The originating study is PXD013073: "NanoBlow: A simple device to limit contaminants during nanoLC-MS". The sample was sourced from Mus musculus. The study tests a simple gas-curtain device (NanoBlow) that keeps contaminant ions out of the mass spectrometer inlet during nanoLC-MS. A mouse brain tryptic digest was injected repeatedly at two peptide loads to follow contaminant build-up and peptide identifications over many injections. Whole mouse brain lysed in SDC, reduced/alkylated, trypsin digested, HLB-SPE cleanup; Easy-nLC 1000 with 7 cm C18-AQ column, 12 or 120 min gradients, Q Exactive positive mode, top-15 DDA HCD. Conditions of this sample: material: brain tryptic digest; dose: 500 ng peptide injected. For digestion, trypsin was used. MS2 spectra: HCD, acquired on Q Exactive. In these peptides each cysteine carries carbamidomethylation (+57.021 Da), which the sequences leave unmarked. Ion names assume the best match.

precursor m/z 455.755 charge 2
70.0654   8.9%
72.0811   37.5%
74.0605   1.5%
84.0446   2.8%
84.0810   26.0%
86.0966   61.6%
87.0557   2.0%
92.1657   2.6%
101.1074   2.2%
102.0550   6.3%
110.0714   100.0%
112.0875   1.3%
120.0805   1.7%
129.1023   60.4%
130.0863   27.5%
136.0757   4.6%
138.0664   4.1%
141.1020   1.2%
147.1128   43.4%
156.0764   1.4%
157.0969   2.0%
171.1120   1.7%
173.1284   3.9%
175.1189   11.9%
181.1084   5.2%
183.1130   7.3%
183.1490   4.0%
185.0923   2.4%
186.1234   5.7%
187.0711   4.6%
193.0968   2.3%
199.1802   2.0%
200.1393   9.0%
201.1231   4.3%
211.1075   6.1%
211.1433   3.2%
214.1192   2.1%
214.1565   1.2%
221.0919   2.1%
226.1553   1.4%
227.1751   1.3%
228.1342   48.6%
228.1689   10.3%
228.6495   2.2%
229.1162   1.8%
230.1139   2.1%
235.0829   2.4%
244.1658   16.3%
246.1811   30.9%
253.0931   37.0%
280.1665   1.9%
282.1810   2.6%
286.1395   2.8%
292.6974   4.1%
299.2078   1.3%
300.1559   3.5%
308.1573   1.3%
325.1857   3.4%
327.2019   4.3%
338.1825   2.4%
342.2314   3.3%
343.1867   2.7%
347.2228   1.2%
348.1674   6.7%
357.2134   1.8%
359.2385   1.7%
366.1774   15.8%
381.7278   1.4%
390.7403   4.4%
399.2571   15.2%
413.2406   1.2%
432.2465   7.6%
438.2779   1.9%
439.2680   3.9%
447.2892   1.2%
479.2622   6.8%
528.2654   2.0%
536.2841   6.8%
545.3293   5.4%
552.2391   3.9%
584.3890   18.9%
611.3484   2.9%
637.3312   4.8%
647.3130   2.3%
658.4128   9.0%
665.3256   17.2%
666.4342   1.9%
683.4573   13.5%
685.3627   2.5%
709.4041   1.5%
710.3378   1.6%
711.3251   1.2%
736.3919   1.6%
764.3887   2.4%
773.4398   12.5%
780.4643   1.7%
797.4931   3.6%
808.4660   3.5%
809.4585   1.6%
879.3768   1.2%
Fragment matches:
72.0811 Imm-V
84.0446 Imm-E-H2O
84.0810 Imm-K-NH3
86.0966 Imm-L/I
101.1074 Imm-K
102.0550 Imm-E
110.0714 Imm-H
129.1023 y1-H2O
130.0863 y1-NH3
147.1128 y1
171.1120 internal IG
187.0711 internal GE
199.1802 internal II-CO
201.1231 internal DI-CO
227.1751 internal II
228.1689 y2-H2O
229.1162 internal DI
235.0829 b2-H2O
246.1811 y2
253.0931 b2
286.1395 internal GEV
300.1559 internal IGE
338.1825 a3
348.1674 b3-H2O
357.2134 y3-H2O
366.1774 b3
413.2406 internal IIGE
432.2465 y4
479.2622 b4
536.2841 b5
545.3293 y5
637.3312 a6
647.3130 b6-H2O
658.4128 y6
665.3256 b6
764.3887 b7
773.4398 y7
Potential peptides:
  HDIIGEVK [0.99]
Molecular formula: C40H67N11O13
Matched intensity: 67%
Backbone bonds with an ion: 7 of 7
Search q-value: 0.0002
Observed mass: 909.495 Da
Order not fixed by the main ion series: none